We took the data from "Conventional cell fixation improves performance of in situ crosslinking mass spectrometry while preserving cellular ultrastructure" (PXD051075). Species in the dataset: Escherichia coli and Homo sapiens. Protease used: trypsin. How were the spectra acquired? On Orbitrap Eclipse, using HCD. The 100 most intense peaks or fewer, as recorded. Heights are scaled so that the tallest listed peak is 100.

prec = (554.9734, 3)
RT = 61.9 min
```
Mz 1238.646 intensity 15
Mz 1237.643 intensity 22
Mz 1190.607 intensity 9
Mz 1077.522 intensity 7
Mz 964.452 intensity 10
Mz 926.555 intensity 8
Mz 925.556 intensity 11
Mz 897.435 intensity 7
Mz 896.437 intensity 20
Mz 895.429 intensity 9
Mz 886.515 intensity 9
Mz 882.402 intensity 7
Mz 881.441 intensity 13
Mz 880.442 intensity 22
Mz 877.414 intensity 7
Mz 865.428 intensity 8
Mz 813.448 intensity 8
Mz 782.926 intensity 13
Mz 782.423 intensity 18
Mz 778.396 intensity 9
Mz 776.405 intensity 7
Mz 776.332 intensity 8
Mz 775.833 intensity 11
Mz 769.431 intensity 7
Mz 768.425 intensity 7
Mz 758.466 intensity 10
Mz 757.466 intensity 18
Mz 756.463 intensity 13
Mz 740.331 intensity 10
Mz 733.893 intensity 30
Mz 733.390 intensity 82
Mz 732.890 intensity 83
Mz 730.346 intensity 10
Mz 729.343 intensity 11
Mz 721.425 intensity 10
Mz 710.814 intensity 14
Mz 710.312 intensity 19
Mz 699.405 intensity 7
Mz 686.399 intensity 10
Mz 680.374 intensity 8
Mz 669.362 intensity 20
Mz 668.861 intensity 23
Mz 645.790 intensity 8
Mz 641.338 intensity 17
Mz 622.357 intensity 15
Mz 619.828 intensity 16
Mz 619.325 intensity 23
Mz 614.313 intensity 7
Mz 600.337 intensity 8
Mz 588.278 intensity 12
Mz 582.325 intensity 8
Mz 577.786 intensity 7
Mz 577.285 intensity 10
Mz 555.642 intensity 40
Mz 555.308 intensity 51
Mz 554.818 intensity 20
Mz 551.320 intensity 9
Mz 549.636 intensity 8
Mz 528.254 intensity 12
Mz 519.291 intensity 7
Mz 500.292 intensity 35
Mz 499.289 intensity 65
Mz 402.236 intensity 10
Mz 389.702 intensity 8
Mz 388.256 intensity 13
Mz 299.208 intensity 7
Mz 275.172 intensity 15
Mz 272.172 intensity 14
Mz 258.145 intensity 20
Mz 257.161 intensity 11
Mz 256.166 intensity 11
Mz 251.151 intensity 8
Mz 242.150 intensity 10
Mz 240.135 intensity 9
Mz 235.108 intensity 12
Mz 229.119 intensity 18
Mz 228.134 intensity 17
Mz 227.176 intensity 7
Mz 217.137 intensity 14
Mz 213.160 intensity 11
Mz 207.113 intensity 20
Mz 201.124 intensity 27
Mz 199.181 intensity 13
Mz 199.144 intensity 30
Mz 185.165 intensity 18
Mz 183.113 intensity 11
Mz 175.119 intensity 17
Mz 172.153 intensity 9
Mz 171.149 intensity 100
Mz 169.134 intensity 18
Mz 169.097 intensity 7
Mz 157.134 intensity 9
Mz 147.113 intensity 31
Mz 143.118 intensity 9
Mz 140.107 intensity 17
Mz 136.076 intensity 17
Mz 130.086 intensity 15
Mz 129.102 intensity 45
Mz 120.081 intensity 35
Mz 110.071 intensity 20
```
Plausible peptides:
- VVGAVGSDEKVAYLQK (prob. 0.99)
Modified residues: none
Precursor mass error: -0.3 ppm
Matched intensity: 42%
Bond coverage: 11 of 15
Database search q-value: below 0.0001
Protein match: Prostaglandin reductase 1 (PTGR1, Q14914)
Location: 169-184
Protein's organism: Homo sapiens
Order taken from the database: G6-K10
Interpreted peaks:
ion	m/z
y1-H2O+	129.102
y1-NH3+	130.086
Imm-Y	136.076
y1+	147.113
a2+	171.149
a2+ isotope	172.153
b2+	199.144
internal VGA	228.134
b3+	256.166
y2-H2O+	257.161
y2-NH3+	258.145
y2+	275.172
internal KVA	299.208
y3+	388.256
y4+	551.320
y11++	619.325
y11++ isotope	619.828
y5+	622.357
y12++	668.861
y12++ isotope	669.362
y6+	721.425
y14++	732.890
y14++ isotope	733.390
y14++ 2nd isotope	733.893
y15++	782.423
y15++ isotope	782.926
y11+	1237.643
y11+ isotope	1238.646